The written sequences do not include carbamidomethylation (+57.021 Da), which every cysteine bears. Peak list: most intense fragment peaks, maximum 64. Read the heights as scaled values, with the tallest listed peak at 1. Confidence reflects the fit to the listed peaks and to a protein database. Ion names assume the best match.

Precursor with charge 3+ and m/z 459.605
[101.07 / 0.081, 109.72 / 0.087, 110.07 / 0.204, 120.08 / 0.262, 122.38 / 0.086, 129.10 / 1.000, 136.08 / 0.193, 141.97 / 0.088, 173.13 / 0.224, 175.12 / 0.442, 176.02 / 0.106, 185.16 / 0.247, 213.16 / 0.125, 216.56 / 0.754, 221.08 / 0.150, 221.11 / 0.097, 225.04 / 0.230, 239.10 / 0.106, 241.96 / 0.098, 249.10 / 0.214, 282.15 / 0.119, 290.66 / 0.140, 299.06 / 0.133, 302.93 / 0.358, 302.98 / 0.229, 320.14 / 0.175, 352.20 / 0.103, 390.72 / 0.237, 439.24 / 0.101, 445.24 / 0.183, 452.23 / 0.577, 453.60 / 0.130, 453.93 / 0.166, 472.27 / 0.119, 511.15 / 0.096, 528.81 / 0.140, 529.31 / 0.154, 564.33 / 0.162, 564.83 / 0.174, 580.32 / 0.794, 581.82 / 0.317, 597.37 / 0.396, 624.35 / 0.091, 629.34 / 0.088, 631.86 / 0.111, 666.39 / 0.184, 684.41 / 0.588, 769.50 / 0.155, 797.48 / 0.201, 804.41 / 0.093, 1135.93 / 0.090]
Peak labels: y_1 175.12, y_3 452.23, y_4 580.32, y_4(2+) 290.66, y_6(2+) 390.72, b_5 597.37, b_6 684.41, b_7 797.48, y_4-17(2+) 282.15, y_7-18(2+) 439.24, b_6-18 666.39, a_7 769.50, parent-18(3+) 453.60, parent-17(3+) 453.93, immonium Y 136.08
Best match: LRLVDSIKNYR (confidence 99%)
Elemental formula: C61H105N19O17 | Monoisotopic mass: 1375.7936 Da | Share of listed intensity explained: 39% | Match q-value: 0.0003 | Protein: ATP-dependent RNA helicase DDX54 (DDX54, Q8TDD1) | Residues: 560-570 | Stretches of unproven order: L1-D5, N9-Y10

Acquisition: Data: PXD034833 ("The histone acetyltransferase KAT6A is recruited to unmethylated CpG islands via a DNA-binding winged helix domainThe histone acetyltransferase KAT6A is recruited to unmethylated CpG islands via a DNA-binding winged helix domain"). Species: Homo sapiens. Recorded for this sample: strain: HEK293; material: cells; extract: FLAG immunoprecipitation. Proteins were subjected to digestion with trypsin. Note that the data were acquired on Q Exactive HF with HCD fragmentation.